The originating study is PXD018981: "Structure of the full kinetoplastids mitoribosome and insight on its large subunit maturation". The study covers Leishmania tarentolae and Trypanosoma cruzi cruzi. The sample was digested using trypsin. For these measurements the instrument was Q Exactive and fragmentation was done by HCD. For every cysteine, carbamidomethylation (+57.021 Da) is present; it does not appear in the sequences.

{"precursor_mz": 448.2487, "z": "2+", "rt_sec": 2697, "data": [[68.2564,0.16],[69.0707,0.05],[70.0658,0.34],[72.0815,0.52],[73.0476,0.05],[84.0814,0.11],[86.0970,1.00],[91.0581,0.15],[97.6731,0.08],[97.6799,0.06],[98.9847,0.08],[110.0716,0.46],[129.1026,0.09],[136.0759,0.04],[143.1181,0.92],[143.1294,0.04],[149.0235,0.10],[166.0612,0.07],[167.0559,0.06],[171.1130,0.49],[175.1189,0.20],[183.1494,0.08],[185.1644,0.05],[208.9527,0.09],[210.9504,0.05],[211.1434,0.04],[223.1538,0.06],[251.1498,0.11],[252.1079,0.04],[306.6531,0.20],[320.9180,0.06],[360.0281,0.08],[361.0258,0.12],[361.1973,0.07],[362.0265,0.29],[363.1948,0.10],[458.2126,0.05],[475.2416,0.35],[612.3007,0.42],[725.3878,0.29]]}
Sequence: AVLHNWR
Estimated confidence: 99%
Modifications: none
Monoisotopic mass: 894.4824 Da
Intensity explained: 70%
From protein: Ribosomal protein L11, putative (LtaPh_2722900, A0A640KJI4)
Position in protein: 48-54
Observed mass: 894.483 Da
Order taken from the database: A1-V2
Peak assignments: y1+ 175.1189, y2+ 361.1973, y3+ 475.2416, y4+ 612.3007, y4++ 306.6531, y5+ 725.3878, y5++ 363.1948, b2+ 171.1130, y3-NH3+ 458.2126, a2+ 143.1181, internal LH-CO 223.1538, internal LH 251.1498, internal HN 252.1079, immonium V 72.0815, immonium L/I 86.0970, immonium H 110.0716